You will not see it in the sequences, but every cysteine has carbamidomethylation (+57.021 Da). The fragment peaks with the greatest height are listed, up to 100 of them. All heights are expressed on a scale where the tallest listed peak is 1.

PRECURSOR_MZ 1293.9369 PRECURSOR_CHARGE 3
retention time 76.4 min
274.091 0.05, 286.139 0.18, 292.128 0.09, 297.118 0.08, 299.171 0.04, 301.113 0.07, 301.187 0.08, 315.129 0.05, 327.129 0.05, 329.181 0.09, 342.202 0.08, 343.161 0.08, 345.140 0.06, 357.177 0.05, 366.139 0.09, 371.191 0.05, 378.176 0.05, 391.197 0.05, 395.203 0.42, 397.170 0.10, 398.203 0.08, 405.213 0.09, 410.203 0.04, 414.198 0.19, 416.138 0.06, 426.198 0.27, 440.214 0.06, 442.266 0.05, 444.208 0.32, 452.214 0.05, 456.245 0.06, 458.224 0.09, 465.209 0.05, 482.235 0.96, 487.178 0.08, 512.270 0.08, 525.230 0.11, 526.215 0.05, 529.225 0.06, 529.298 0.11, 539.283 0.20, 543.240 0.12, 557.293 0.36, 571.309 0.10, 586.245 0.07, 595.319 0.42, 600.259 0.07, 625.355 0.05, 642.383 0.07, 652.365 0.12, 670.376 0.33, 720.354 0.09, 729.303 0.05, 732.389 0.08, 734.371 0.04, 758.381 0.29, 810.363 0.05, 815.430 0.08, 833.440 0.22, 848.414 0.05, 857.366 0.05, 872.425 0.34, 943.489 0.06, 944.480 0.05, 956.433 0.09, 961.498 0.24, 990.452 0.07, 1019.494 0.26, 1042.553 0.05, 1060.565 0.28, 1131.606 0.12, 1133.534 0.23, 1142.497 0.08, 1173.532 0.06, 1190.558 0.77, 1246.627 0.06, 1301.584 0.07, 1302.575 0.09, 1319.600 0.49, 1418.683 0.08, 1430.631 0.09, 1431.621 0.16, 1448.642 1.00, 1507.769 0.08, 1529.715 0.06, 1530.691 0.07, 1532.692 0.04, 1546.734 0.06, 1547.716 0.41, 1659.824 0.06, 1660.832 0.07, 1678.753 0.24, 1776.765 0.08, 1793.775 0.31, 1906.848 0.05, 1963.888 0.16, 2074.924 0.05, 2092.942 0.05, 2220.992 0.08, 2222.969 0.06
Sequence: TGAVDILYQVADGDQIEQGLDMVEEGNFNYLSYGR, 0.99
PTMs: none
Error: -1.5 ppm
Intensity explained: 83%
Backbone bonds with an ion: 27 of 34
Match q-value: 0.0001
Protein: ABC transporter, substrate-binding protein, family 5 (RIL182_03276, C7G7D7)
Residues: 325-359
Peak annotations: 286.14 = internal AVD, 292.13 = internal YQ, 297.12 = internal EQG-H2O, 299.17 = internal QVA, 301.11 = internal GDQ, 301.19 = a(4), 315.13 = internal EQG, 329.18 = b(4), 342.20 = internal DIL, 343.16 = internal GAVD, 357.18 = internal DQI, 371.19 = internal QIE, 378.18 = y(3)-NH3, 391.20 = internal YQV, 395.20 = y(3), 405.21 = internal LYQ, 414.20 = internal QVAD, 416.14 = internal DGDQ, 426.20 = b(5)-H2O, 444.21 = b(5), 465.21 = y(4)-NH3, 482.24 = y(4), 529.30 = a(6), 539.28 = b(6)-H2O, 557.29 = b(6), 595.32 = y(5), 642.38 = a(7), 652.37 = b(7)-H2O, 670.38 = b(7), 758.38 = y(6), 815.43 = b(8)-H2O, 833.44 = b(8), 872.43 = y(7), 943.49 = b(9)-H2O, 944.48 = b(9)-NH3, 961.50 = b(9), 1019.49 = y(8), 1042.55 = b(10)-H2O, 1060.57 = b(10), 1131.61 = b(11), 1133.53 = y(9), 1173.53 = y(10)-NH3, 1190.56 = y(10), 1246.63 = b(12), 1301.58 = y(11)-H2O, 1302.58 = y(11)-NH3, 1319.60 = y(11), 1418.68 = b(14), 1430.63 = y(12)-H2O, 1431.62 = y(12)-NH3, 1448.64 = y(12), 1529.72 = b(15)-NH3, 1530.69 = y(13)-NH3, 1546.73 = b(15), 1547.72 = y(13), 1659.82 = b(16), 1660.83 = b(16) iso1, 1678.75 = y(14), 1776.77 = y(15)-NH3, 1793.78 = y(15), 1906.85 = y(16), 1963.89 = y(17), 2074.92 = y(18)-NH3, 2220.99 = y(19)

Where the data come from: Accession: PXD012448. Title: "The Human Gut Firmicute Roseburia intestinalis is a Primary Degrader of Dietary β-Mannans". Taxon: Roseburia intestinalis L1-82. The study asks how the gut Firmicute Roseburia intestinalis degrades dietary β-mannans. Cultures grown on YCFA with glucose or acetylated galactoglucomannan (AcGGM) as sole carbon source were compared by label-free proteomics of gel-fractionated proteins. The sample: strain: L1-82; genome: PRJNA30005; medium: YCFA with 0.5% glucose; time: mid-exponential phase. The protease used was trypsin. The peptide ions were fragmented by HCD; the mass spectrometer was Q Exactive.